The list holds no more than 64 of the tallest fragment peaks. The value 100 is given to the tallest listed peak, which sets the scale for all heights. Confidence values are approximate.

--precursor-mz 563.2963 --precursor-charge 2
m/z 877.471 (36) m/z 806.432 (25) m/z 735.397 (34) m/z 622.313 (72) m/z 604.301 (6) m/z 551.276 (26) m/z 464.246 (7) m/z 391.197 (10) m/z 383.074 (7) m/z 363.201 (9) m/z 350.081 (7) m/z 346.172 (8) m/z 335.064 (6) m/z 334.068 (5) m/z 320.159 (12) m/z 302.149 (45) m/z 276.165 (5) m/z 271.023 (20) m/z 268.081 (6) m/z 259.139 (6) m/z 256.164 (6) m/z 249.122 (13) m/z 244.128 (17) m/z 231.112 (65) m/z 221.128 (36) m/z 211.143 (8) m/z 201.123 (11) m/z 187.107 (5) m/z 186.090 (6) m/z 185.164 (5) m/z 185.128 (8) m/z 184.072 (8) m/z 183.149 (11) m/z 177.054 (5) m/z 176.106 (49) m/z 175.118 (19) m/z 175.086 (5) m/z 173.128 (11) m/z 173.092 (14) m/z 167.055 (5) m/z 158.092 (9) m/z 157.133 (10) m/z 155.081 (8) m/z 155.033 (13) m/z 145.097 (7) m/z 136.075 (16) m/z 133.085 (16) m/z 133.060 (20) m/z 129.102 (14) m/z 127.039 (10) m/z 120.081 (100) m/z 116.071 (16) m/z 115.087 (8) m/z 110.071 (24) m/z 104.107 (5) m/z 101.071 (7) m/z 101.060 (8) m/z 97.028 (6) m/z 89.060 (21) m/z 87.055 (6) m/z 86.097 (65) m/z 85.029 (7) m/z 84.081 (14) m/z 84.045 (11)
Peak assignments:
175.118,y1
276.165,y2
363.201,y3
464.246,y4
551.276,y5
622.313,y6
735.397,y7
806.432,y8
877.471,y9
249.122,b2
320.159,b3
391.197,b4
158.092,y1-NH3
259.139,y2-NH3
346.172,y3-NH3
604.301,y6-H2O
231.112,b2-H2O
302.149,b3-H2O
221.128,a2
145.097,internal TA-CO
155.081,internal TA-H2O
157.133,internal AI-CO
173.092,internal TA
185.128,internal AI
244.128,internal TAA
256.164,internal AAI
86.097,immonium L/I
120.081,immonium F
Shortlist:
1) FTAAIASTSTR, probability 99%
Calculated monoisotopic mass: 1124.5826 Da
Bonds covered: 9 of 10
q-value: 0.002
Neutral mass: 1124.578 Da
Specificity: one end was not made by the enzyme
Residues whose order the peaks leave open: F1-T2

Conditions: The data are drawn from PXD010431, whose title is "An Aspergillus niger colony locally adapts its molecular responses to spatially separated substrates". Sample source (organism): Aspergillus niger. Proteolysis: trypsin. Recorded on Q Exactive.